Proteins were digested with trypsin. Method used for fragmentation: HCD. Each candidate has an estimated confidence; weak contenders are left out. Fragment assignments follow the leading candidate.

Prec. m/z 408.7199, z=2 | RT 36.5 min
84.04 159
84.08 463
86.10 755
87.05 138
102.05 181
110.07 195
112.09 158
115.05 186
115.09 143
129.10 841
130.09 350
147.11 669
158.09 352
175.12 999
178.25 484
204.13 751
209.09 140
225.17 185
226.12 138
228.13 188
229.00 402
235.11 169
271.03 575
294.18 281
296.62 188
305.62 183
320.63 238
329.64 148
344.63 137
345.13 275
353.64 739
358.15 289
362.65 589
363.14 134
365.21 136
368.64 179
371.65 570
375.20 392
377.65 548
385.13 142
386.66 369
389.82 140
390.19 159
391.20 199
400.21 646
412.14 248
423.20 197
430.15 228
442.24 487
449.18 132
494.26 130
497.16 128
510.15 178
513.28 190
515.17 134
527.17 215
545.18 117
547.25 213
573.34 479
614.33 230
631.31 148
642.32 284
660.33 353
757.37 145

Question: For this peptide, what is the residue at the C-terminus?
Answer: It is arginine (R).

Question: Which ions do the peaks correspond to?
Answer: [(175.12, "y1 +R"), (375.20, "y3 +AE"), (547.25, "y5 +GD"), (660.33, "y6 +L"), (442.24, "b4"), (513.28, "b5 +A"), (642.32, "b6 +E"), (158.09, "y1-NH3"), (614.33, "a6"), (400.21, "prec-NH3 2+"), (84.04, "immonium E-H2O"), (86.10, "immonium L/I"), (102.05, "immonium E"), (112.09, "immonium R-NH3")]

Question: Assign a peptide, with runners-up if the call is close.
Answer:
1. RLGDAER [0.95]

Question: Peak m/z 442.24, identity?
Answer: Ion: b4. m/z: 442.24. Corresponds to the first 4 residues (RLGD), charge 1+.

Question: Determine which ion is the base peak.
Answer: Identity of m/z 175.12: y1 - the last residue (R), charge 1+.